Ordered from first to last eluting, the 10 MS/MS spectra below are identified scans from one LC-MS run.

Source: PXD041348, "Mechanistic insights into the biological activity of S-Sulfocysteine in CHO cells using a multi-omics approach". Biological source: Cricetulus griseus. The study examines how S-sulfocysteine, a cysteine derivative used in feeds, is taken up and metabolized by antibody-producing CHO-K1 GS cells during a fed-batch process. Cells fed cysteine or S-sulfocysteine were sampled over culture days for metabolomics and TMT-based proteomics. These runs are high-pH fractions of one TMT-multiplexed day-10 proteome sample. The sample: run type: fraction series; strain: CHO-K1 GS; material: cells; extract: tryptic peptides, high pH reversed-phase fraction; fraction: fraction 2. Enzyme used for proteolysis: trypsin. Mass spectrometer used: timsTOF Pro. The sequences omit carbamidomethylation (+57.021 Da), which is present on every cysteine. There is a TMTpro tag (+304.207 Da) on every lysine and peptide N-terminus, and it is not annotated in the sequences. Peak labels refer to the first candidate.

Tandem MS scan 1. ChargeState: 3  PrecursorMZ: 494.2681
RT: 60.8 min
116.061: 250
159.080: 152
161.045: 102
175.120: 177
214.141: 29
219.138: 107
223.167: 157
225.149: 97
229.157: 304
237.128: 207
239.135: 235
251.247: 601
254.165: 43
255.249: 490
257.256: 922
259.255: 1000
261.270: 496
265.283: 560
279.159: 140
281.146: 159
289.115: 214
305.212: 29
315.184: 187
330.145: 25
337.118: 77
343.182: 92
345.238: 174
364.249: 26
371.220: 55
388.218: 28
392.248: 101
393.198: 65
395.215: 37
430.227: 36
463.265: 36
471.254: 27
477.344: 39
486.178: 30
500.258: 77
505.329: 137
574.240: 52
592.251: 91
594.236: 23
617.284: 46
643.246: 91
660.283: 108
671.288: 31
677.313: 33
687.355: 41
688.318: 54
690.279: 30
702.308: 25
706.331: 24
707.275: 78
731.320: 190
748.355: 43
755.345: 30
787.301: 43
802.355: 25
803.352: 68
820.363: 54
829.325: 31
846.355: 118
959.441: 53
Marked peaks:
mz,ion
175.12,y1+
677.31,y5+
748.36,y6+
392.25,b1+
505.33,b2+
371.22,y3-NH3+
500.26,y4-NH3+
660.28,y5-NH3+
731.32,y6-NH3+
846.36,y7-NH3+
959.44,y8-NH3+
364.25,a1+
477.34,a2+
Putative peptide: SLLDACEGRR [90%]
Modifications: only the fixed ones
Calculated mass: 1479.7789 Da
Observed mass: 1479.782 Da
Order not shown by the fragments: L3-D4, C6-R9

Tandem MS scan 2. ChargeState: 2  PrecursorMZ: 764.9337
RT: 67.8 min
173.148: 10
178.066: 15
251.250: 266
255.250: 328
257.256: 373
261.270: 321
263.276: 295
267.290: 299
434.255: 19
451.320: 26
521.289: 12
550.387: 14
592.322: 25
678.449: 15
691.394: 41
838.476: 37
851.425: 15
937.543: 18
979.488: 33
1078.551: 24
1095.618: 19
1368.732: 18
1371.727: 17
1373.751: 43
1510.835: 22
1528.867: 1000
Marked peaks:
mz,ion
451.32,y1+
550.39,y2+
678.45,y3+
838.48,y4+
937.54,y5+
1095.62,y7+
434.26,b1+
521.29,b2+
592.32,b3+
691.39,b4+
851.43,b5+
979.49,b6+
1078.55,b7+
1528.87,parent+
Putative peptide: ESAVCQVK [90%]
Modifications: only the fixed ones
Calculated mass: 1527.8576 Da
Observed mass: 1527.853 Da
Order not shown by the fragments: none

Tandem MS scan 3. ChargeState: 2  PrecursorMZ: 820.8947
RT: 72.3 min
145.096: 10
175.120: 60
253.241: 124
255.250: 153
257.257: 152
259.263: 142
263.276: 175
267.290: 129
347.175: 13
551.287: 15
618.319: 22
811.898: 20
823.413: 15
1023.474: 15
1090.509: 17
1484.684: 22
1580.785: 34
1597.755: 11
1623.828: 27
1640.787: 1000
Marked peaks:
mz,ion
175.12,y1+
618.32,y5+
1090.51,y10+
551.29,b2+
1023.47,b7+
811.90,parent-H2O++
1640.79,parent+
Putative peptide: MDATANDITNDR [90%]
Modifications: only the fixed ones
Calculated mass: 1639.7796 Da
Observed mass: 1639.775 Da
Order not shown by the fragments: M1-D2, A3-D7, I8-D11

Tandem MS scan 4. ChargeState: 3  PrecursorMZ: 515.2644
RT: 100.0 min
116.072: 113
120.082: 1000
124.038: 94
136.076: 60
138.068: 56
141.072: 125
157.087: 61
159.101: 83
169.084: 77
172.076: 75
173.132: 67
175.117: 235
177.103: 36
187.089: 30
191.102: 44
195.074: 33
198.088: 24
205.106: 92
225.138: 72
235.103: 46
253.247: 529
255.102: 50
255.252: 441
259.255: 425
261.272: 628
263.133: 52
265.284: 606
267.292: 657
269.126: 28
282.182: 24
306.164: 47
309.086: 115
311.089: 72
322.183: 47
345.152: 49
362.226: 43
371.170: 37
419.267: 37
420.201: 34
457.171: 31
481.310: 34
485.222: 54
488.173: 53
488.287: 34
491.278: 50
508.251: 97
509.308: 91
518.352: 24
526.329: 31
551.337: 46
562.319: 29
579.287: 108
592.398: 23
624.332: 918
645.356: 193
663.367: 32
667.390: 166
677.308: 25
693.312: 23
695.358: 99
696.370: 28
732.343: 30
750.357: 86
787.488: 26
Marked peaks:
mz,ion
175.12,y1+
322.18,y2+
508.25,y4+
579.29,y5+
750.36,y7+
509.31,b2+
624.33,b3+
695.36,b4+
732.34,y7-H2O+
481.31,a2+
120.08,F immonium
Putative peptide: GFDAVGNAADFR [98%]
Modifications: only the fixed ones
Calculated mass: 1542.7751 Da
Protein: Metalloproteinase inhibitor 1 (Timp1, G3IBH0)
Species: Cricetulus griseus
Observed mass: 1542.771 Da
Order not shown by the fragments: G1-F2, G6-N7, A9-D10

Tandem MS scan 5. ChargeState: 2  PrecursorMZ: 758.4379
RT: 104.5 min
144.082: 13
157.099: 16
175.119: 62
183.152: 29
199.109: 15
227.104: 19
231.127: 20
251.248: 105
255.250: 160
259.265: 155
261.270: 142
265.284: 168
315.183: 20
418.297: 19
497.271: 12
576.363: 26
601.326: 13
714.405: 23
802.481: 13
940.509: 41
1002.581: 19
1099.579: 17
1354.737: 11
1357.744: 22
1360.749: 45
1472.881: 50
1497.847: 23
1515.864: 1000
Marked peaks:
mz,ion
175.12,y1+
601.33,y5+
714.41,y6+
940.51,y8+
418.30,b1+
576.36,b3+
1002.58,b7+
497.27,y4-NH3+
1515.86,parent+
Putative peptide: LGTPELSPIER [90%]
Modifications: only the fixed ones
Calculated mass: 1514.8629 Da
Observed mass: 1514.861 Da
Order not shown by the fragments: G2-T3, P4-E5, P8-E10

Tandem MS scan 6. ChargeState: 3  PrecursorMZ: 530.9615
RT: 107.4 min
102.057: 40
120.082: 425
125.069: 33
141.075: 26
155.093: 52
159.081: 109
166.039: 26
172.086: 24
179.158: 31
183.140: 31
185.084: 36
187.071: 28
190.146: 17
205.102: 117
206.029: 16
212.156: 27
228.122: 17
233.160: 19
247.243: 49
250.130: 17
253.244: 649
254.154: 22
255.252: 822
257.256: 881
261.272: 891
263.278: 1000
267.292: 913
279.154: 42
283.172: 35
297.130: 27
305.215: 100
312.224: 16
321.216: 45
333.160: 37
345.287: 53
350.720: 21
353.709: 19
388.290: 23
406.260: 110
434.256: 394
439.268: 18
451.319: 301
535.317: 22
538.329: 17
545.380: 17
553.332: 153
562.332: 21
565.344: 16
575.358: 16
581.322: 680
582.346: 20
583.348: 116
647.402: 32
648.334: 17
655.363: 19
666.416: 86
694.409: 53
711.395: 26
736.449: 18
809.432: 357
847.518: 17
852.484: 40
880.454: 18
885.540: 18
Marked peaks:
mz,ion
451.32,y1+
711.40,y3+
434.26,b1+
581.32,b2+
694.41,b3+
809.43,b4+
283.17,y2-NH3++
406.26,a1+
553.33,a2+
666.42,a3+
120.08,F immonium
305.22,whole tag
Putative peptide: EFIDAEMK [95%]
Modifications: only the fixed ones
Calculated mass: 1589.8620 Da
Observed mass: 1589.863 Da
Order not shown by the fragments: E6-M7

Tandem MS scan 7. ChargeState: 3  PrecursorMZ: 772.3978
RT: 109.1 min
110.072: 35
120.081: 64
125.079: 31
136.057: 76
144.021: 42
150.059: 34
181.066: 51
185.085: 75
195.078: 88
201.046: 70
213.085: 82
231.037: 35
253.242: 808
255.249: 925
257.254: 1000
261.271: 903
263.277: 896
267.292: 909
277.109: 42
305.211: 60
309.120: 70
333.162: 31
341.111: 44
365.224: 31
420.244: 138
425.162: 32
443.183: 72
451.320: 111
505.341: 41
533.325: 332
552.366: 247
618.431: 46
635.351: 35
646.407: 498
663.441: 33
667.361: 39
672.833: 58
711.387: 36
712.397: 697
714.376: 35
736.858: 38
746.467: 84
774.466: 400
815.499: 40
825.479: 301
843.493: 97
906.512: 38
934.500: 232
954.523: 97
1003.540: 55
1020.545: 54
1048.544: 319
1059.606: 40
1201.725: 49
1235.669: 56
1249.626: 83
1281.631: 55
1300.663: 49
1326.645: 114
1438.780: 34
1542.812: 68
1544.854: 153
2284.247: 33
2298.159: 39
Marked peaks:
mz,ion
451.32,y1+
552.37,y2+
712.40,y3+
825.48,y4+
954.52,y5+
420.24,b1+
533.33,b2+
646.41,b3+
774.47,b4+
934.50,b5+
1048.54,b6+
1249.63,y8-H2O+
746.47,a4+
1020.55,a6+
Putative peptide: DILQCNPDTEICTK [99%]
Modifications: only the fixed ones
Calculated mass: 2314.1794 Da
Observed mass: 2314.172 Da
Order not shown by the fragments: P7-T9

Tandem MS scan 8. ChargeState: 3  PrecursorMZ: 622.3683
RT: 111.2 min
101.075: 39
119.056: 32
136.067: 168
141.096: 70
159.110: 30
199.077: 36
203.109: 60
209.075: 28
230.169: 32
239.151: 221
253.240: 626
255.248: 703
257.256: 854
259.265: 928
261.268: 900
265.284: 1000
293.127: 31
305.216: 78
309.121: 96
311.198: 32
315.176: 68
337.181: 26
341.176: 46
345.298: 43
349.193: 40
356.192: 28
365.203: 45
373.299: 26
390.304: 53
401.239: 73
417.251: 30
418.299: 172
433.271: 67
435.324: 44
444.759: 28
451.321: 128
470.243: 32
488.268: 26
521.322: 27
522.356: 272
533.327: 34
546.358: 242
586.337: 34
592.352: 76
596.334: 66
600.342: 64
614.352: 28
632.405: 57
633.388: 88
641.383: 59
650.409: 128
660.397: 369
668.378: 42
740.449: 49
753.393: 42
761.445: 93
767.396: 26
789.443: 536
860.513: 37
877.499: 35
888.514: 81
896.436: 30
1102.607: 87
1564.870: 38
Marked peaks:
mz,ion
451.32,y1+
522.36,y2+
650.41,y3+
418.30,b1+
546.36,b2+
660.40,b3+
789.44,b4+
888.51,b5+
1102.61,b7+
633.39,y3-NH3+
860.51,y5-H2O+
390.30,a1+
632.41,a3+
761.45,a4+
305.22,whole tag
Putative peptide: LQNEVVDLQAK [99%]
Modifications: only the fixed ones
Calculated mass: 1864.0915 Da
Observed mass: 1864.083 Da
Order not shown by the fragments: V6-D7

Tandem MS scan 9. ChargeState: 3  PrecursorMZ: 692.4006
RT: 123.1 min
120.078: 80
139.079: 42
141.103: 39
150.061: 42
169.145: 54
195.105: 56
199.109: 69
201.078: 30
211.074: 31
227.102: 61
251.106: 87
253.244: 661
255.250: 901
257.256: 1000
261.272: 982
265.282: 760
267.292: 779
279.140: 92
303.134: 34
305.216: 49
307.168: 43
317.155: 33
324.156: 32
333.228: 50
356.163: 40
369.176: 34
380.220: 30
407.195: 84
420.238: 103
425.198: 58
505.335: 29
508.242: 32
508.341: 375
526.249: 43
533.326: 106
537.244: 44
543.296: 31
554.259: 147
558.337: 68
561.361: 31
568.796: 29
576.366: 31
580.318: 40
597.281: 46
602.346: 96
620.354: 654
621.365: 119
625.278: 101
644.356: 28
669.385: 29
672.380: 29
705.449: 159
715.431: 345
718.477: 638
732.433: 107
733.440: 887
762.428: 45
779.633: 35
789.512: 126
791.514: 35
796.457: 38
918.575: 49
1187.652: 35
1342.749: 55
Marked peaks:
mz,ion
508.34,y2+
718.48,y4+
789.51,y5+
1342.75,y10+
420.24,b1+
533.33,b2+
620.35,b3+
733.44,b4+
602.35,b3-H2O+
715.43,b4-H2O+
505.34,a2+
705.45,a4+
324.16,int PPE
625.28,int PPETEA
305.22,whole tag
Putative peptide: DISLPPETEAPLGK [99%]
Modifications: only the fixed ones
Calculated mass: 2074.1807 Da
Observed mass: 2074.180 Da
Order not shown by the fragments: P5-E9, P11-L12, G13-K14

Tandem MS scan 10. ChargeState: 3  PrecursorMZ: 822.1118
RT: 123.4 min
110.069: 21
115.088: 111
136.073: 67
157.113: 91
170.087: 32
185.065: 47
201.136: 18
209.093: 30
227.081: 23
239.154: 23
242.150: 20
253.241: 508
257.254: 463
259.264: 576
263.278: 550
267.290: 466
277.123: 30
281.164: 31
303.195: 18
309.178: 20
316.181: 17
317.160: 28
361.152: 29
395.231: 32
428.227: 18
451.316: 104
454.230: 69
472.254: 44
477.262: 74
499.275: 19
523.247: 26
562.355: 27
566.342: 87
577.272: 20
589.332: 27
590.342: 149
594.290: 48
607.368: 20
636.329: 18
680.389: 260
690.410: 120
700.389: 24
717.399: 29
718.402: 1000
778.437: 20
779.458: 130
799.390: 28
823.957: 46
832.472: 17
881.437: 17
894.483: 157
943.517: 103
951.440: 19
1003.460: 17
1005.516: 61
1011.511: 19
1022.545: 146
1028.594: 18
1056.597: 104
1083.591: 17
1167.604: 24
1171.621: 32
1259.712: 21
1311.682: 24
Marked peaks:
mz,ion
451.32,y1+
566.34,y2+
680.39,y3+
779.46,y4+
894.48,y5+
1022.55,y6+
477.26,b2+
590.34,b3+
718.40,b4+
943.52,b6+
1056.60,b7+
1171.62,b8+
1005.52,y6-NH3+
700.39,b4-H2O+
1311.68,b10-H2O+
562.36,a3+
690.41,a4+
454.23,int DIQP
Putative peptide: GDIQPQLDSALQDVNDK [99%]
Modifications: only the fixed ones
Calculated mass: 2463.3102 Da
Observed mass: 2463.314 Da
Order not shown by the fragments: G1-D2, P5-Q6, S9-L11